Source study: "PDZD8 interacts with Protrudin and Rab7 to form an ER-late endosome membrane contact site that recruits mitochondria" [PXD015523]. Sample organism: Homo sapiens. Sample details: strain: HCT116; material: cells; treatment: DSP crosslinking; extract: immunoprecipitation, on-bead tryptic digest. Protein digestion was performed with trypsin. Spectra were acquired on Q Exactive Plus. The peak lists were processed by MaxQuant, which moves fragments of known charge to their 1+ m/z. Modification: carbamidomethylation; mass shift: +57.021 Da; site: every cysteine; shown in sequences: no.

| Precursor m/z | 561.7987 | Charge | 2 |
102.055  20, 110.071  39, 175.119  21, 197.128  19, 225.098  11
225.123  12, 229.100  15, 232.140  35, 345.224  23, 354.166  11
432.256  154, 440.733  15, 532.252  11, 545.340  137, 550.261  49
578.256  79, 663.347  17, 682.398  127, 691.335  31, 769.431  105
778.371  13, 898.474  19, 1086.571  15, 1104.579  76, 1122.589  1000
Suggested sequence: [Gln->pyro-Glu]-QLESHLSLGR
Probability: 0.99
Mods: cyclisation to pyroglutamate on the N-terminus
Calculated monoisotopic mass: 1121.5829 Da
Error: -0.1 ppm
Matched intensity: 94%
From protein: Peroxisomal membrane protein 11B (PEX11B, O96011)
Neutral mass: 1121.583 Da
Peak labels: 175.119 y1+, 232.140 y2+, 345.224 y3+, 432.256 y4+, 545.340 y5+, 682.398 y6+, 769.431 y7+, 898.474 y8+, 225.123 b2+, 354.166 b3+, 578.256 b5+, 691.335 b6+, 778.371 b7+, 440.733 y8-H2O++, 197.128 a2+, 550.261 a5+, 663.347 a6+, 1122.589 parent+, 225.098 internal-SH, 102.055 imm E, 110.071 imm H